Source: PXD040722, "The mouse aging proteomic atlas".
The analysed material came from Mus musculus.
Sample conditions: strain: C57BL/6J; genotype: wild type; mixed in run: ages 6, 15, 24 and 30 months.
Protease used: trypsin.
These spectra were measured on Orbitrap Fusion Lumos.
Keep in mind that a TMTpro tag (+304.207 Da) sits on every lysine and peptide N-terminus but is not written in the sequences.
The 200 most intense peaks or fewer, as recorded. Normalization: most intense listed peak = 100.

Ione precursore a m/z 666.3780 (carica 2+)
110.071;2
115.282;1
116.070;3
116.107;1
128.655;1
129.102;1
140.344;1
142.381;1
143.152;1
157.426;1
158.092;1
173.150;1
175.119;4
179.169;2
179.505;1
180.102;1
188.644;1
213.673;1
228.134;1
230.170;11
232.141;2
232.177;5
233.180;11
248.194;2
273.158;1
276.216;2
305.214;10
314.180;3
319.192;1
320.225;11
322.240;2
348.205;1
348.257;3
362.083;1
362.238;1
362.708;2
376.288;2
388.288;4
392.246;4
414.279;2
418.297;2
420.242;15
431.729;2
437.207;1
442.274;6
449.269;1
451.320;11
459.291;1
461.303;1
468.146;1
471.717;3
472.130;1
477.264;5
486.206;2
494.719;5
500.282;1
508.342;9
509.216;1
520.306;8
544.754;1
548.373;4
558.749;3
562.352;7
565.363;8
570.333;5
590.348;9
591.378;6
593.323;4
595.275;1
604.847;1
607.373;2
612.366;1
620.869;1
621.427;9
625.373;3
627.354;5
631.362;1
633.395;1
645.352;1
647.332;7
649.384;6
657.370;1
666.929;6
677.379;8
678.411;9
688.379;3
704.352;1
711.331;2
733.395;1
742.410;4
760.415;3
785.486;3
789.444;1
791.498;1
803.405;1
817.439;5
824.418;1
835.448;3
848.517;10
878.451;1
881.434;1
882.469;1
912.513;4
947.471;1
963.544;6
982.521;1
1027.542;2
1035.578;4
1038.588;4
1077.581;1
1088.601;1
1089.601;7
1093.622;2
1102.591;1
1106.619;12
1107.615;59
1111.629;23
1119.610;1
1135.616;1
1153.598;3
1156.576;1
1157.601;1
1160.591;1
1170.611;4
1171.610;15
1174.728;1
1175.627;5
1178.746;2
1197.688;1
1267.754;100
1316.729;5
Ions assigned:
- b1+, 420.242
- y1+, 451.320
- intact tag, 305.214
- y6-CH4SO+, 848.517
- y2+, 508.342
- b3+, 590.348
- y4-CH4SO+, 678.411
- b4+, 677.379
- a3+, 562.352
- a4+, 649.384
- y3-CH4SO+, 591.378
- b2+, 477.264
- b6-CH4SO+, 817.439
- y4+, 742.410
- a1+, 392.246
- y6+, 912.513
- b5-CH4SO+, 760.415
- y4-H2O++, 362.708
- prec-H2O++, 657.370
- b6+, 881.434
- y5-CH4SO+, 791.498
- a2+, 449.269
- b5+, 824.418
Best candidate: DGLSM[Oxidation]GK [0.90]
Modified residues: oxidation on M5
Calculated monoisotopic mass: 1330.7412 Da
Intensity explained: 22%
Backbone bonds with an ion: 6 of 6
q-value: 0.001
Species: Mus musculus
Neutral mass: 1330.741 Da